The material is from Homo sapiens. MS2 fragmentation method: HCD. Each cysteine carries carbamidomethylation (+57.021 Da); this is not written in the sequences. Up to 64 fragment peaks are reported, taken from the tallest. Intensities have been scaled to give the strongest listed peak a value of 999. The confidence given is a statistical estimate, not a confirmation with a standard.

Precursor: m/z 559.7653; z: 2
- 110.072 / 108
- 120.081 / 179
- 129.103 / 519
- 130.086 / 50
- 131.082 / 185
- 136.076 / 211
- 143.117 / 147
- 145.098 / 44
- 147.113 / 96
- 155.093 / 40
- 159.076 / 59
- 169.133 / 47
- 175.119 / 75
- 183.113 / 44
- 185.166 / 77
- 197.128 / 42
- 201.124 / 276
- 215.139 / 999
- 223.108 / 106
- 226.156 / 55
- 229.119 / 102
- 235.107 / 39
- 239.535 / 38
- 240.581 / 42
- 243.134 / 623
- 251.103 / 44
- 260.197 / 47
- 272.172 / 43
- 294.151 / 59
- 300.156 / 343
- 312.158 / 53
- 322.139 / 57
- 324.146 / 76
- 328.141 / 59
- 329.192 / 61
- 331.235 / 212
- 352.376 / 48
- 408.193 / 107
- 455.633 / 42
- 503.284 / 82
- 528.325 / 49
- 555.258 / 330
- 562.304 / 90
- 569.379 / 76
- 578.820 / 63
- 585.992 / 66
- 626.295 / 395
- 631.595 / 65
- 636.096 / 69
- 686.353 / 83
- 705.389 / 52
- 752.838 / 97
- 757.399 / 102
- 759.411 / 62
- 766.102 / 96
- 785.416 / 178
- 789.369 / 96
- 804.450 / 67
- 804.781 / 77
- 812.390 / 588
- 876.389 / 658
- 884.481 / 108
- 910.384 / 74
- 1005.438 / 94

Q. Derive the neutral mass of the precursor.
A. Multiplying (m/z − 1.00728) by 2 gives a neutral mass of 1117.516 Da.

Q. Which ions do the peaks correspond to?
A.
147.11,y1 +K
294.15,y2 +M(+15.99)
408.19,y3 +N
555.26,y4 +F
626.30,y5 +A
789.37,y6 +Y
876.39,y7 +S
1005.44,y8 +E
243.13,b2 +LE
129.10,y1-H2O
130.09,y1-NH3
562.30,y5-CH4SO
812.39,y7-CH4SO
312.16,b3-H2O
215.14,a2
223.11,SY-CO internal
235.11,YA internal
251.10,SY internal
322.14,SYA internal
120.08,F immonium
136.08,Y immonium

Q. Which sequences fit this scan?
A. LESYAFNM(+15.99)K, probability 99%